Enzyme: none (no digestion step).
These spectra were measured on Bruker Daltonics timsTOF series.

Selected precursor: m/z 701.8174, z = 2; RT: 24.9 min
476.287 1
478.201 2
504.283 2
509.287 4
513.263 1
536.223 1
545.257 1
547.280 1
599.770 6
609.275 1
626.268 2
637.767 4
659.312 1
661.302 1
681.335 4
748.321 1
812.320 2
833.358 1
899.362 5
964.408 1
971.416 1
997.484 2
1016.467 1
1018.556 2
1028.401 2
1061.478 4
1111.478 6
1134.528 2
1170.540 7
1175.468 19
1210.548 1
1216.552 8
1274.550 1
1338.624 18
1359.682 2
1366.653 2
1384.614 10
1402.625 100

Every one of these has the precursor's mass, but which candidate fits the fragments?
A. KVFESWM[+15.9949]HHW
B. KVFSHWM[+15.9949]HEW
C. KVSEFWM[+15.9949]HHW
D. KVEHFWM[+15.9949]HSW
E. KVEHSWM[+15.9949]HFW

A, peptide KVFESWM[+15.9949]HHW. The matched b and y ions number 10 for A, 5 for B, 7 for C, 5 for D and 4 for E.

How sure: confident
Assignments: y_4 626.268, y_5 812.320, y_6 899.362, y_7 1028.401, y_8 1175.468, y_9 1274.550, y_9 2+ 637.767, b_4 504.283, b_8 1061.478, b_9 2+ 599.770, y_5-CH4SO 748.321, y_7-CH4SO 964.408, y_8-CH4SO 1111.478, y_9-CH4SO 1210.548, b_8-CH4SO 997.484, a_4 476.287, precursor 1402.625